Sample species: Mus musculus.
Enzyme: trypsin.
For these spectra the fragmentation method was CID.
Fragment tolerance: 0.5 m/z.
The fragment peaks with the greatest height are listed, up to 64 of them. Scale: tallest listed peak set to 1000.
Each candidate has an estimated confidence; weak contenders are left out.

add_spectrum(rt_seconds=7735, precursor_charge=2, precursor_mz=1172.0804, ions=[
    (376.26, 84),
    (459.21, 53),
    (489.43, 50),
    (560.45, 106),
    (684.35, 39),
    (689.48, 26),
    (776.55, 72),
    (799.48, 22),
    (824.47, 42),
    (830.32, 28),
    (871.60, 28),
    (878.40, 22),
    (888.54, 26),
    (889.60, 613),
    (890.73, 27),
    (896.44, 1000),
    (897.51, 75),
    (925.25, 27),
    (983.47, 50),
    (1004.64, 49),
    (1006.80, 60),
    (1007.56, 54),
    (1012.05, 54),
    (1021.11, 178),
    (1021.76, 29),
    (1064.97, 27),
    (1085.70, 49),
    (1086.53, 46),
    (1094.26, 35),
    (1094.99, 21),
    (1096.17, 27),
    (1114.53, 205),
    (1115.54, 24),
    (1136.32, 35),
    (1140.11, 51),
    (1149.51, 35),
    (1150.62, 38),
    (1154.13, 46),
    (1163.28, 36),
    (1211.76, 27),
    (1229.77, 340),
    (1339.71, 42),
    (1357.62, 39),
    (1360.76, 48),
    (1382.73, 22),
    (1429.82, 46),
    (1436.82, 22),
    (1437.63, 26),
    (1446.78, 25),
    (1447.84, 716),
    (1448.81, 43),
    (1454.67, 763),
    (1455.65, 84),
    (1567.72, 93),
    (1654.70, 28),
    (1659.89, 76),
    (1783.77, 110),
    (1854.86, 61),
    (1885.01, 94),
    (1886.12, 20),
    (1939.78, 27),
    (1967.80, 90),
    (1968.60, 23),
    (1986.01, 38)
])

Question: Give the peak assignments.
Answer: 376.26: y1 | 459.21: b3 | 489.43: y2 | 560.45: y3 | 684.35: b5 | 689.48: y4 | 776.55: y5 | 871.60: y6-H2O | 878.40: b7-H2O | 889.60: y6 | 890.73: y6 M+1 | 896.44: b7 | 897.51: b7 M+1 | 983.47: b8 | 1004.64: y7 | 1021.11: y16^2 | 1085.70: y17^2 | 1114.53: b9 | 1115.54: b9 M+1 | 1163.28: parent-H2O^2 | 1211.76: y9-H2O | 1229.77: y9 | 1339.71: b11 | 1360.76: y10 | 1429.82: y11-H2O | 1437.63: b12-NH3 | 1447.84: y11 | 1448.81: y11 M+1 | 1454.67: b12 | 1455.65: b12 M+1 | 1567.72: b13 | 1654.70: b14 | 1659.89: y13 | 1783.77: b15 | 1854.86: b16 | 1885.01: y15 | 1886.12: y15 M+1 | 1967.80: b17 | 1968.60: b17 M+1

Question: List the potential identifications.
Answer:
1. (+42.01)-MERPQPDSMPQDLSEALK(+229.16) [very strong]

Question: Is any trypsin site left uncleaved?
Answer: No missed cleavages.

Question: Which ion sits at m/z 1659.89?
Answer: You are looking at y13 at m/z 1659.89, which corresponds to the last 13 residues (PDSMPQDLSEALK), charge 1+.